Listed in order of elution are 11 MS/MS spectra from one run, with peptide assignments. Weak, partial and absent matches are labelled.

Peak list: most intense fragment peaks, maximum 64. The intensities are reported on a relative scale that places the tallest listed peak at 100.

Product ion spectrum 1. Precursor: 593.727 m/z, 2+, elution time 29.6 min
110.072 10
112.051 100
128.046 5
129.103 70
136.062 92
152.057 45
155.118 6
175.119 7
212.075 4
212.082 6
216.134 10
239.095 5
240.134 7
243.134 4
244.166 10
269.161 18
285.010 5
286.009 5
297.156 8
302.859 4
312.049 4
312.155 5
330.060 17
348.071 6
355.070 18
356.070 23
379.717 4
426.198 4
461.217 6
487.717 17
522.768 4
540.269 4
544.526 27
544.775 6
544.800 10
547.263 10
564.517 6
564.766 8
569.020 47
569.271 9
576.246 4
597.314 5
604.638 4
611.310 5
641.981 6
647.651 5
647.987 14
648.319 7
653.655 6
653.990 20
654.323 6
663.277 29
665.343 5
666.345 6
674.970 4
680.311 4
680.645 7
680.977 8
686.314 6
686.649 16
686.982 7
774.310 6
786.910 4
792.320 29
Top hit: GGS[Phospho]LESDGC[Carbamidomethyl]PK - 90%
Modifications: phosphorylation on S3 and carbamidomethylation on C9
Formula: C43H72N13O22PS
Taxon: Homo sapiens
Neutral mass: 1185.439 Da
Annotation: 129.103 -> y1-H2O; 792.320 -> y7; 663.277 -> y6; 487.717 -> y9-H3PO4 2+; 244.166 -> y2; 297.156 -> b4-H3PO4; 774.310 -> y7-H2O; 461.217 -> y4; 426.198 -> b5-H3PO4; 576.246 -> y5

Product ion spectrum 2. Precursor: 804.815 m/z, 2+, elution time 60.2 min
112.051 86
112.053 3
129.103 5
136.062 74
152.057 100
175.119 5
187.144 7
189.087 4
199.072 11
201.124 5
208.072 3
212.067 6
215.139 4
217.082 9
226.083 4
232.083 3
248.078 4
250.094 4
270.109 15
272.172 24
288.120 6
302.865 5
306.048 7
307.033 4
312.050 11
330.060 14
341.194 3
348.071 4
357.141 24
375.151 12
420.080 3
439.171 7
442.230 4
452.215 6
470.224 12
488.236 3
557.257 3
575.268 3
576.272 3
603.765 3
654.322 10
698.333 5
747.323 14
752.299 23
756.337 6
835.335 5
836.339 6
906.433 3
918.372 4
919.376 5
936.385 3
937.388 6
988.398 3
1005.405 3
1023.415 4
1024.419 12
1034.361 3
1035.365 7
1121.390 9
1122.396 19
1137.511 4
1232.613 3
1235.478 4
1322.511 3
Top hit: DTASLSTT[Phospho]PSES[Phospho]PR - 90% or DTASLST[Phospho]TPSES[Phospho]PR - 10%
The site of the modification is ambiguous.
Modifications: phosphorylation on T8 and phosphorylation on S12
Formula: C58H99N17O32P2
Taxon: Homo sapiens
Neutral mass: 1607.615 Da
Annotation, taking the likeliest candidate: 357.141 -> b4-H2O; 272.172 -> y2; 752.299 -> y6; 270.109 -> b3-H2O; 375.151 -> b4; 470.224 -> b5-H2O; 199.072 -> b2-H2O; 654.322 -> y6-H3PO4; 1121.390 -> y9; 217.082 -> b2; 439.171 -> y3; 288.120 -> b3; 836.339 -> y7-H3PO4 M+1; 835.335 -> y7-H3PO4; 175.119 -> y1; 189.087 -> a2; 575.268 -> b6; 488.236 -> b5; 557.257 -> b6-H2O; 341.194 -> y3-H3PO4; 1034.361 -> y8

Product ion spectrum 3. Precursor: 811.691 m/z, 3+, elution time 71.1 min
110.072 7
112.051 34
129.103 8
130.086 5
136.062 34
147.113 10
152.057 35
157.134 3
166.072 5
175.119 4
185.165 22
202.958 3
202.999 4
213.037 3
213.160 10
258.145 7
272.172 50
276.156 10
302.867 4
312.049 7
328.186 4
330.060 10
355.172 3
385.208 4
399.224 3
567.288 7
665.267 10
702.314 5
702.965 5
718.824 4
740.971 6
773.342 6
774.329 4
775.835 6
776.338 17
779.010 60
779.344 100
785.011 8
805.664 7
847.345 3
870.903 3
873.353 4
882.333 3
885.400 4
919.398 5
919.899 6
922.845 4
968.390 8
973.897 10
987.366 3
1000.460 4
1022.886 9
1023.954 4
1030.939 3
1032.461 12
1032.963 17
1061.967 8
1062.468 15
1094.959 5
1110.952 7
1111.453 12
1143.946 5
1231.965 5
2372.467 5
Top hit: IVDGLGGEHQEM[Oxidation]TTFHPES[Phospho]PR - 90%
Modifications: oxidation on M12 and phosphorylation on S19
Formula: C100H154N29O38PS
Taxon: Homo sapiens
Neutral mass: 2432.051 Da
Annotation: 272.172 -> y2; 185.165 -> a2; 1032.963 -> b19-H3PO4 2+ M+1; 1062.468 -> y19-H3PO4 2+ M+1; 1111.453 -> y19 2+ M+1; 1032.461 -> b19-H3PO4 2+; 213.160 -> b2; 665.267 -> y5; 1061.967 -> y19-H3PO4 2+; 968.390 -> y16 2+; 110.072 -> H immonium; 1110.952 -> y19 2+; 567.288 -> y5-H3PO4; 919.899 -> y16-H3PO4 2+ M+1; 740.971 -> y19 3+; 919.398 -> y16-H3PO4 2+; 385.208 -> b4; 175.119 -> y1; 328.186 -> b3

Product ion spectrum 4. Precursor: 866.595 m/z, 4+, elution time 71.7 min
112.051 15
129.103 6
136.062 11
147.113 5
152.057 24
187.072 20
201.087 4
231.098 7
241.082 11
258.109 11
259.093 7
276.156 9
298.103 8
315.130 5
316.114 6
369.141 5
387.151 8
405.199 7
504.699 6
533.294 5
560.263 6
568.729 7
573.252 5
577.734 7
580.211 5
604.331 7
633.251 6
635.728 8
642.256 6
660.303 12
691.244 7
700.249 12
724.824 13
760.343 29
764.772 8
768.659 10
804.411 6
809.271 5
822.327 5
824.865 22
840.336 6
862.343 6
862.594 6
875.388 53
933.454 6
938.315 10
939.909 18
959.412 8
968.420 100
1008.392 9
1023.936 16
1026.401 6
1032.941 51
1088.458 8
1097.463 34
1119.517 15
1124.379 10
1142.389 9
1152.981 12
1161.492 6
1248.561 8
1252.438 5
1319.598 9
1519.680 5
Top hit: EGSS[Phospho]EKEEGEQEEGETEAEAEGEEAEAKEEK - 55% or EGS[Phospho]SEKEEGEQEEGETEAEAEGEEAEAKEEK - 45%
The site of the modification is ambiguous.
Taxon: Homo sapiens
Neutral mass: 3462.351 Da
Annotation, taking the likeliest candidate: 968.420 -> y18 2+; 875.388 -> y16 2+; 1032.941 -> y19 2+; 1097.463 -> y20 2+; 760.343 -> y14 2+; 824.865 -> y15 2+; 187.072 -> b2; 939.909 -> y17 2+; 1023.936 -> y19-H2O 2+; 1119.517 -> y10; 724.824 -> y13 2+; 700.249 -> b12 2+; 1152.981 -> y21-NH3 2+; 660.303 -> y12 2+; 258.109 -> internal EQ; 241.082 -> internal EE-H2O; 938.315 -> b8-H2O; 1124.379 -> b10-H2O; 1142.389 -> b10; 1319.598 -> y12; 276.156 -> y2; 959.412 -> y18-H2O 2+; 1088.458 -> y20-H2O 2+; 298.103 -> internal EEG-H2O; 635.728 -> b11 2+; 1248.561 -> y11; 387.151 -> internal EQE; 764.772 -> b13 2+; 259.093 -> internal EE; 691.244 -> b12-H2O 2+; 405.199 -> y3; 231.098 -> internal ET; 604.331 -> y5; 804.411 -> y7; 560.263 -> y10 2+; 316.114 -> internal EEG; 933.454 -> y8; 1161.492 -> y21 2+; 862.343 -> precursor-NH3 4+; 129.103 -> y1-H2O; 862.594 -> precursor-NH3 4+ M+1; 315.130 -> internal GEQ; 1519.680 -> y14; 1252.438 -> b11-H2O; 369.141 -> internal EQE-H2O; 533.294 -> y4; 147.113 -> y1; 809.271 -> b7-H2O; 201.087 -> internal EA

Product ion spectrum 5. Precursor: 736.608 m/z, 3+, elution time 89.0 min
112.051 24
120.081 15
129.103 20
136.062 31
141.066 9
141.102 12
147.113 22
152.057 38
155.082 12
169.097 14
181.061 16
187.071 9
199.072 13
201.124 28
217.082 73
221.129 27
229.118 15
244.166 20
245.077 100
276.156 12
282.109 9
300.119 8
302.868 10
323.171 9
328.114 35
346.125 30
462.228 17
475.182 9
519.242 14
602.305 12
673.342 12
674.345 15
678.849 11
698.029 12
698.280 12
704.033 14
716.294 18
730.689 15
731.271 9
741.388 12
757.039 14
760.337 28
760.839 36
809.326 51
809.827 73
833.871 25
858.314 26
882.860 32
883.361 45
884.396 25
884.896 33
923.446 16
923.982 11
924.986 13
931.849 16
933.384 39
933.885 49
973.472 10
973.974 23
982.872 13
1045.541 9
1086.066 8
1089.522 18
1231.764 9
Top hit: DETFGEYRS[Phospho]LES[Phospho]DNEEK - 70% or DETFGEY[Phospho]RSLES[Phospho]DNEEK - 20% or none of these - 10%
The site of the modification is ambiguous.
Taxon: Homo sapiens
Neutral mass: 2206.802 Da
Annotation, taking the likeliest candidate: 245.077 -> b2; 809.827 -> y13-H3PO4 2+ M+1; 217.082 -> a2; 809.326 -> y13-H3PO4 2+; 933.885 -> y15-H3PO4 2+ M+1; 883.361 -> y14-H3PO4 2+ M+1; 933.384 -> y15-H3PO4 2+; 328.114 -> b3-H2O; 882.860 -> y14-H3PO4 2+; 346.125 -> b3; 858.314 -> y13 2+; 147.113 -> y1; 129.103 -> y1-H2O; 716.294 -> y11-H3PO4 2+; 931.849 -> y14 2+; 120.081 -> F immonium; 519.242 -> y4; 276.156 -> y2; 475.182 -> b4-H2O

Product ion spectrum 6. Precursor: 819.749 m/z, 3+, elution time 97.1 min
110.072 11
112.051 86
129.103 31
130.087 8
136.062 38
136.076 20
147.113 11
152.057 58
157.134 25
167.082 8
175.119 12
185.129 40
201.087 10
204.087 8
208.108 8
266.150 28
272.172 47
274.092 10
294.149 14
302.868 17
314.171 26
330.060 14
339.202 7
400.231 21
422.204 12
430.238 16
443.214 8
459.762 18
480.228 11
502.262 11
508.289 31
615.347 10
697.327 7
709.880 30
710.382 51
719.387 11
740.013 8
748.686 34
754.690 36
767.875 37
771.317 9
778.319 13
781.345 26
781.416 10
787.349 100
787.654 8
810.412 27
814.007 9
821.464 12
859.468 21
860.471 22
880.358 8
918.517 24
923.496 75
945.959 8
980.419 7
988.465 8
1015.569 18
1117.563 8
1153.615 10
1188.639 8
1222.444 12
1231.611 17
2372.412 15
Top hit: ASGSHGSLLLPPASS[Phospho]PPPPQVPQR - 70% or ASGSHGSLLLPPAS[Phospho]SPPPPQVPQR - 20%
The site of the modification is ambiguous.
Taxon: Homo sapiens
Neutral mass: 2456.225 Da
Annotation, taking the likeliest candidate: 923.496 -> b10; 767.875 -> y14 2+; 508.289 -> y9 2+; 266.150 -> internal PPA; 810.412 -> b9; 918.517 -> y8; 400.231 -> y3; 1015.569 -> y9; 459.762 -> y8 2+; 175.119 -> y1; 821.464 -> y7; 110.072 -> H immonium; 1188.639 -> b13; 697.327 -> b8

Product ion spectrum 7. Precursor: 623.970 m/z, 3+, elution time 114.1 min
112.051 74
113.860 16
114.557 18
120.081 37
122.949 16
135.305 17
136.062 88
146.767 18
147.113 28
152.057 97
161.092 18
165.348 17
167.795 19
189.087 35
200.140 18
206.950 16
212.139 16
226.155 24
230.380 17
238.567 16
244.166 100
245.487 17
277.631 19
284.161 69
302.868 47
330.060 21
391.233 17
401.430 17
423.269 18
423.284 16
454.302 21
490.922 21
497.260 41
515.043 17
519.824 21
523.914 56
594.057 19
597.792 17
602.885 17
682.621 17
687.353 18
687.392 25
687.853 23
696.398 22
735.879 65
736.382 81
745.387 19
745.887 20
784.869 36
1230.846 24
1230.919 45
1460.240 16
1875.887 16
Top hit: TSLPPIS[Phospho]PGRYS[Phospho]PIPK - 75% or TSLPPISPGRY[Phospho]S[Phospho]PIPK - 5% or TSLPPIS[Phospho]PGRY[Phospho]SPIPK - 5%
The site of the modification is ambiguous.
Taxon: Homo sapiens
Neutral mass: 1868.888 Da
Annotation, taking the likeliest candidate: 244.166 -> y2; 736.382 -> y13-H3PO4 2+ M+1; 284.161 -> b3-H2O; 735.879 -> y13-H3PO4 2+; 784.869 -> y13 2+; 189.087 -> b2; 147.113 -> y1; 226.155 -> y2-H2O; 687.853 -> y12-H3PO4 2+ M+1; 454.302 -> y4; 687.353 -> y12-H3PO4 2+; 161.092 -> a2

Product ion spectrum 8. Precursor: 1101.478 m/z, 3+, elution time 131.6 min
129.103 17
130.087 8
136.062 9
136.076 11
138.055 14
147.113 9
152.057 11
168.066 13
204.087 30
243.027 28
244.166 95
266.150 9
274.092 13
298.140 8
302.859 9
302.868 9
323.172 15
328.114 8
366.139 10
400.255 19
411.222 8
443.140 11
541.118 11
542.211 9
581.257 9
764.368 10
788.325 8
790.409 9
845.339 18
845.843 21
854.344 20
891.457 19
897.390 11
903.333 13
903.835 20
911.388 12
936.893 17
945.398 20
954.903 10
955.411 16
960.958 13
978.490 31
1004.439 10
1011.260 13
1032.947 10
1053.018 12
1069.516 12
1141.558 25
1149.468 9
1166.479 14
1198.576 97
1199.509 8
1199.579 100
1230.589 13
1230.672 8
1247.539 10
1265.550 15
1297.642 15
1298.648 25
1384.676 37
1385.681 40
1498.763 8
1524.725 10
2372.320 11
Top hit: ESETC[Carbamidomethyl]DHPPIVS[Phospho]EEDISVGYSTFQDGVPK - 90%
Modifications: carbamidomethylation on C5 and phosphorylation on S12
Formula: C138H209N34O56PS
Taxon: Homo sapiens
Neutral mass: 3301.412 Da
Annotation: 1199.579 -> y11 M+1; 1198.576 -> y11; 244.166 -> y2; 1385.681 -> y13 M+1; 1384.676 -> y13; 978.490 -> y9; 1141.558 -> y10; 903.835 -> b15 2+ M+1; 854.344 -> b15-H3PO4 2+; 891.457 -> y8; 400.255 -> y4; 129.103 -> y1-H2O; 1297.642 -> y12; 1265.550 -> b11; 1166.479 -> b10; 903.333 -> b15 2+; 541.118 -> internal S[Phospho]EED; 136.076 -> Y immonium; 1247.539 -> b11-H2O; 790.409 -> y7; 147.113 -> y1; 130.087 -> y1-NH3; 328.114 -> b3-H2O

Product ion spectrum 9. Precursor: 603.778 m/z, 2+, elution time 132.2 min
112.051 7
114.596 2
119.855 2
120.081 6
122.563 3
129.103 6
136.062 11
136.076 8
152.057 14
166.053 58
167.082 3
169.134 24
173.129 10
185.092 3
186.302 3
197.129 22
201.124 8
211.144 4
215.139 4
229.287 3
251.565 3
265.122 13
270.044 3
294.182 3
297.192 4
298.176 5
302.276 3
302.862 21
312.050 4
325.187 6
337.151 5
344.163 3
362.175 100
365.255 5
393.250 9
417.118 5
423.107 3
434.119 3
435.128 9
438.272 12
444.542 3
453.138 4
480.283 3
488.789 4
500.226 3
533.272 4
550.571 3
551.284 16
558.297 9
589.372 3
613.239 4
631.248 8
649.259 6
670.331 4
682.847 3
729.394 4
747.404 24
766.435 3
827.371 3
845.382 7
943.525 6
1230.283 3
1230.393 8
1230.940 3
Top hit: SPTS[Phospho]PVPVPVM[Oxidation] - 85% or SPT[Phospho]SPVPVPVM[Oxidation] - 10% or S[Phospho]PTSPVPVPVM[Oxidation] - 5%
The site of the modification is ambiguous.
Modifications: phosphorylation on S4 and oxidation on M11
Formula: C50H84N11O19PS
Taxon: Homo sapiens
Neutral mass: 1205.541 Da
Annotation, taking the likeliest candidate: 362.175 -> y3; 166.053 -> y1; 169.134 -> internal PV-CO; 747.404 -> b8-H3PO4; 197.129 -> internal PV; 551.284 -> b6-H3PO4; 265.122 -> y2; 558.297 -> y5; 435.128 -> b4-H2O; 393.250 -> internal PVPV; 201.124 -> y2-CH4SO; 631.248 -> b6-H2O; 845.382 -> b8; 943.525 -> b10-H3PO4; 649.259 -> b6; 298.176 -> y3-CH4SO; 453.138 -> b4; 827.371 -> b8-H2O; 167.082 -> b2-H2O; 185.092 -> b2; 589.372 -> internal PVPVPV; 294.182 -> internal PVP; 344.163 -> y3-H2O

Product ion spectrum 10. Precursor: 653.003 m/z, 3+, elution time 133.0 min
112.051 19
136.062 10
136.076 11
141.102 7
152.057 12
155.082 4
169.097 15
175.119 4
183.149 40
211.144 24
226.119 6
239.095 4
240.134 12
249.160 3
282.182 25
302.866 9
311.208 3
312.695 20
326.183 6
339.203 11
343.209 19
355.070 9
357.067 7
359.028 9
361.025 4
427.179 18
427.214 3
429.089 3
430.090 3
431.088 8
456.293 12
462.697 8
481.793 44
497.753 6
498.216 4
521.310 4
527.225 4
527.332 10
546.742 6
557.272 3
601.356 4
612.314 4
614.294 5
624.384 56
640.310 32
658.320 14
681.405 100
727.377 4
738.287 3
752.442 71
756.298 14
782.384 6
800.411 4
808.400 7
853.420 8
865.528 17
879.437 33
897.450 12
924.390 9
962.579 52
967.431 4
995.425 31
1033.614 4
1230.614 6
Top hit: TS[Phospho]PYGGLPAAPLAGPALPAR - 65% or T[Phospho]SPYGGLPAAPLAGPALPAR - 35%
The site of the modification is ambiguous.
Taxon: Homo sapiens
Neutral mass: 1955.987 Da
Annotation, taking the likeliest candidate: 681.405 -> y7; 752.442 -> y8; 624.384 -> y6; 962.579 -> y10; 481.793 -> y10 2+; 183.149 -> internal LP-CO; 995.425 -> b10; 282.182 -> internal LPA; 211.144 -> internal LP; 312.695 -> y6 2+; 343.209 -> y3; 865.528 -> y9; 169.097 -> internal PA; 658.320 -> b7-H3PO4; 756.298 -> b7; 897.450 -> b10-H3PO4; 240.134 -> internal PAA; 456.293 -> y4; 136.076 -> Y immonium; 339.203 -> internal GLPA; 527.332 -> y5; 924.390 -> b9; 141.102 -> internal PA-CO; 226.119 -> internal AGP; 326.183 -> y3-NH3; 601.356 -> y13 2+; 175.119 -> y1; 1033.614 -> y11; 155.082 -> internal GP; 967.431 -> a10; 521.310 -> internal PAAPLA; 738.287 -> b7-H2O

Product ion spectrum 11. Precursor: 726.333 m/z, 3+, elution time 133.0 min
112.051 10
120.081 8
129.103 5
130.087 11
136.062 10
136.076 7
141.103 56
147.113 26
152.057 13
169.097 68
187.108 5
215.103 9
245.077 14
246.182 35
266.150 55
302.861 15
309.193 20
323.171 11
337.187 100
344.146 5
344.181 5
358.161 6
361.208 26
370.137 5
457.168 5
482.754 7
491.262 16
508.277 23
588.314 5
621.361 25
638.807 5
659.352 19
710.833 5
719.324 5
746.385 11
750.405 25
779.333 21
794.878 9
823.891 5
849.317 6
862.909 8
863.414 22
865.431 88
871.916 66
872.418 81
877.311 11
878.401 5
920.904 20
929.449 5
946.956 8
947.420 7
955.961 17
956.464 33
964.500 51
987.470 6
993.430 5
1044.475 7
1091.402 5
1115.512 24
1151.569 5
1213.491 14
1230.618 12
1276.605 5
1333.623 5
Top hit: APPAPGPASGGS[Phospho]GEVDELFDVK - 98%
Modifications: phosphorylation on S12
Formula: C92H142N23O36P
Taxon: Homo sapiens
Neutral mass: 2175.977 Da
Annotation: 337.187 -> b4; 865.431 -> y7; 872.418 -> y18-H3PO4 2+ M+1; 169.097 -> b2; 871.916 -> y18-H3PO4 2+; 141.103 -> a2; 266.150 -> b3; 964.500 -> y8; 246.182 -> y2; 956.464 -> y20-H3PO4 2+ M+1; 361.208 -> y3; 147.113 -> y1; 750.405 -> y6; 621.361 -> y5; 1115.512 -> b14-H3PO4; 508.277 -> y4; 309.193 -> a4; 920.904 -> y18 2+; 659.352 -> b8; 955.961 -> y20-H3PO4 2+; 491.262 -> b6; 1213.491 -> b14; 245.077 -> internal DE; 323.171 -> internal PAPG; 746.385 -> b9; 130.087 -> y1-NH3; 794.878 -> y16-H3PO4 2+; 215.103 -> internal VD; 120.081 -> F immonium; 947.420 -> y19-H2O 2+; 482.754 -> y8 2+; 1044.475 -> y21-H2O 2+; 358.161 -> internal DEL; 929.449 -> b12-H3PO4; 129.103 -> y1-H2O; 187.108 -> internal VD-CO; 344.146 -> internal EVD; 344.181 -> y3-NH3; 588.314 -> b7; 1276.605 -> y12-H3PO4; 638.807 -> y12-H3PO4 2+; 710.833 -> y14-H3PO4 2+; 1333.623 -> y13-H3PO4

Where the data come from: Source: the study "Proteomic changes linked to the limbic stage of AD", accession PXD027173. Organism of origin: Homo sapiens. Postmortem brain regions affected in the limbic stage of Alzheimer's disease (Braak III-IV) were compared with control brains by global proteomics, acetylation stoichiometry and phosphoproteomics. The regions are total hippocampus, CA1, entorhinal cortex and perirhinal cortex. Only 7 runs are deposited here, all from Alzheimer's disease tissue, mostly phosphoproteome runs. Recorded for this sample: material: brain tissue, entorhinal cortex; clinical group: Alzheimer's disease (Braak stage III-IV); extract: Fe(III)-IMAC phosphopeptide enrichment. Digested with trypsin. Instrument = Q Exactive HF; fragmentation = HCD.